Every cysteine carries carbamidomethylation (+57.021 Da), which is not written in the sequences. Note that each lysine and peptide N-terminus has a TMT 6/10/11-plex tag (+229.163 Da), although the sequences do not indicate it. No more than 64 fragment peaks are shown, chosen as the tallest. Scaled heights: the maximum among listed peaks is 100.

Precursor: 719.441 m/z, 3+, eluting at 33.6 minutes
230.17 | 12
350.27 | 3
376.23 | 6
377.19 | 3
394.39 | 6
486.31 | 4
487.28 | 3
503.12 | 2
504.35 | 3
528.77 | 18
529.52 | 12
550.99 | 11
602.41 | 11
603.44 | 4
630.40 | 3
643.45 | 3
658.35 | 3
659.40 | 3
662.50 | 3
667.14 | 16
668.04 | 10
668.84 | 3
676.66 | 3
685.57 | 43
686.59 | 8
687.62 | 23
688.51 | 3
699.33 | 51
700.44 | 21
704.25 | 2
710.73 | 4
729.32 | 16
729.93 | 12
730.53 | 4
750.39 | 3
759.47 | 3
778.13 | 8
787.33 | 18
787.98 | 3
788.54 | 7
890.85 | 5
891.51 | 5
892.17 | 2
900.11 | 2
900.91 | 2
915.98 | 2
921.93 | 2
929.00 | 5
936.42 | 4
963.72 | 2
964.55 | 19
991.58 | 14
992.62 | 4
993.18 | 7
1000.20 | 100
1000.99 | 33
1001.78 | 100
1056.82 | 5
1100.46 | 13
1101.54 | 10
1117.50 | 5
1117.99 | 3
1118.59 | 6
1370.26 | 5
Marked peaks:
350.27 → y4(2+)
376.23 → y1
394.39 → b3(2+)
486.31 → b5(2+)
528.77 → y5(2+)
550.99 → b6(2+)
602.41 → y3
603.44 → y3+i
630.40 → a2
658.35 → b2
685.57 → y8(2+)
699.33 → y4
700.44 → y4+i
729.32 → b7(2+)
759.47 → a3
778.13 → b8(2+)
787.33 → b3
890.85 → b10(2+)
1100.46 → b6
1101.54 → b6+i
Match: AKEPSEKPPEK
Certainty: 99%
Alternatives: none found
Modified residues: only the fixed ones; Bonds covered: 7 of 10; Protein match: Microtubule-associated protein 1A (Map1a, Q9QYR6); Location: 363-373; Species: Mus musculus; Stretches of unproven order: A1-K2, P4-S5, P9-E10

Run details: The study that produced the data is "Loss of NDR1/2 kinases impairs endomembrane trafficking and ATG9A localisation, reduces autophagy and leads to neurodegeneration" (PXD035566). The sample derives from Mus musculus. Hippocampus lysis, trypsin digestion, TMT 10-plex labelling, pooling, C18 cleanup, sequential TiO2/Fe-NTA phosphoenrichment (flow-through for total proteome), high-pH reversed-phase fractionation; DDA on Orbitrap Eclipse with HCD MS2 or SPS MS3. Sample details: strain: C57BL/6J background; material: hippocampus; time: postnatal day 20; extract: total proteome (phospho-enrichment flow-through), high-pH reversed-phase fraction; tmt mix: 5 control and 5 Ndr1/2 double knockout hippocampi; fraction: high-pH fraction 4. Proteolysis was carried out with trypsin. These are CID spectra acquired on Orbitrap Eclipse. Low-resolution MS/MS; allow 0.5 m/z on fragment masses.